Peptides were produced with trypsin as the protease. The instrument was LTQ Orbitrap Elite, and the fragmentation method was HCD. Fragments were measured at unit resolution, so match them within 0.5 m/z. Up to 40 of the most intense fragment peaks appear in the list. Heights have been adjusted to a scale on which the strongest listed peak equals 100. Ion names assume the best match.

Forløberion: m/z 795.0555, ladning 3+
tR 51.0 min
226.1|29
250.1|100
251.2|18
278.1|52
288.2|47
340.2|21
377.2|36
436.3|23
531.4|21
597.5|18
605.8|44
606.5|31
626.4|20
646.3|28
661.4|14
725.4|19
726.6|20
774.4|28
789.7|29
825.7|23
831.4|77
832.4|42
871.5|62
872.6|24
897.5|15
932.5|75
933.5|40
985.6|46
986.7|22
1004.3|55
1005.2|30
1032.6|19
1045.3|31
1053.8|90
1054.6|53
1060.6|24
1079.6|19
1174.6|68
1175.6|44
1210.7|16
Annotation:
250.1	a2
1053.8	y19^2
831.4	y7
932.5	y8
1004.3	y18^2
278.1	b2
288.2	y2
832.4	y7 M+1
933.5	y8 M+1
377.2	b3
646.3	y5
774.4	y6
825.7	y15^2
531.4	y4
726.6	b13^2
1032.6	b9
1079.6	y9
597.5	y10^2
Likeliest peptide: NYVDEIKGIASNFTGQDQDIR
Posterior probability: 99%
Modified residues: none
Formula: C102H159N29O37
Theoretical neutral mass: 2382.1452 Da
Precursor mass error: -0.2 ppm
Cleavages seen: 12 of 20
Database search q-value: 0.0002
Precursor neutral mass: 2382.145 Da
Order not shown by the fragments: N1-Y2, D4-I6, K7-I9, A10-S11, Q18-D19, I20-R21